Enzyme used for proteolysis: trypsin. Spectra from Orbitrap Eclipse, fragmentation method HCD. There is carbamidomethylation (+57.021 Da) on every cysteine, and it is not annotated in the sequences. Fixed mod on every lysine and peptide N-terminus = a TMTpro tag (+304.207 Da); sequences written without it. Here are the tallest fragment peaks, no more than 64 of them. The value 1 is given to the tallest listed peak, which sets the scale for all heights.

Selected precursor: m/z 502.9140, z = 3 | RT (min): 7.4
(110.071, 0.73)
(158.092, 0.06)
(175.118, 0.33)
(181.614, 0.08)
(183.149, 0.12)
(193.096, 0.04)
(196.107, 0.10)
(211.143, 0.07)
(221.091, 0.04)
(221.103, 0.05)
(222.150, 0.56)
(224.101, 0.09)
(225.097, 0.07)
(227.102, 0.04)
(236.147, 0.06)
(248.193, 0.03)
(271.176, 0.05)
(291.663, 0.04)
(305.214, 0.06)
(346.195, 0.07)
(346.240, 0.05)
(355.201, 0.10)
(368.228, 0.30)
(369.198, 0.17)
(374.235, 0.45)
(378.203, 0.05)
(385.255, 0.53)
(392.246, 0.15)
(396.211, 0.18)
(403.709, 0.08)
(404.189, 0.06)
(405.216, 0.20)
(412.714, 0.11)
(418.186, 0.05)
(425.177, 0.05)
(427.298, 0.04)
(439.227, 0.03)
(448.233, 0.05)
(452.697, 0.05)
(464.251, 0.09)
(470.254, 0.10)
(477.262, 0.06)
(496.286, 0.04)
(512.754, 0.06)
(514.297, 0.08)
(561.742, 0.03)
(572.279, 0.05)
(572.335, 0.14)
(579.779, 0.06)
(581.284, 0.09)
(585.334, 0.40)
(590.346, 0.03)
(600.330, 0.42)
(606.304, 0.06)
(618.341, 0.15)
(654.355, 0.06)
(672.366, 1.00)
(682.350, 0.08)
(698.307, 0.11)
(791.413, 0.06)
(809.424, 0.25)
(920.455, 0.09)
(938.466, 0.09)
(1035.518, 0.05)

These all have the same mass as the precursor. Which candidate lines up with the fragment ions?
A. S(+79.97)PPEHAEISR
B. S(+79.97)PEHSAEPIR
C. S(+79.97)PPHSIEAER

B
Matches (b and y ions) = 3 for A, 12 for B and 3 for C.

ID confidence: very high, 99%
Assignments:
* 110.071 = imm. H
* 158.092 = y1-NH3+
* 175.118 = y1+
* 183.149 = int(PI-CO)
* 211.143 = int(PI)
* 225.097 = int(HS)
* 227.102 = int(PE)
* 271.176 = y2-NH3+
* 305.214 = cleaved tag
* 368.228 = y3-NH3+
* 369.198 = b4-H3PO4++
* 385.255 = y3+
* 396.211 = y7-H2O++
* 405.216 = y7++
* 412.714 = b5-H3PO4++
* 418.186 = b4++
* 425.177 = int(EHSA)
* 448.233 = b6-H3PO4++
* 452.697 = b5-H2O++
* 470.254 = parent-H3PO4+++
* 496.286 = y4-H2O+
* 512.754 = b7-H3PO4++
* 514.297 = y4+
* 561.742 = b7++
* 585.334 = y5+
* 600.330 = b3-H3PO4+
* 654.355 = y6-H2O+
* 672.366 = y6+
* 698.307 = b3+
* 791.413 = y7-H2O+
* 809.424 = y7+
* 920.455 = y8-H2O+
* 938.466 = y8+
* 1035.518 = y9+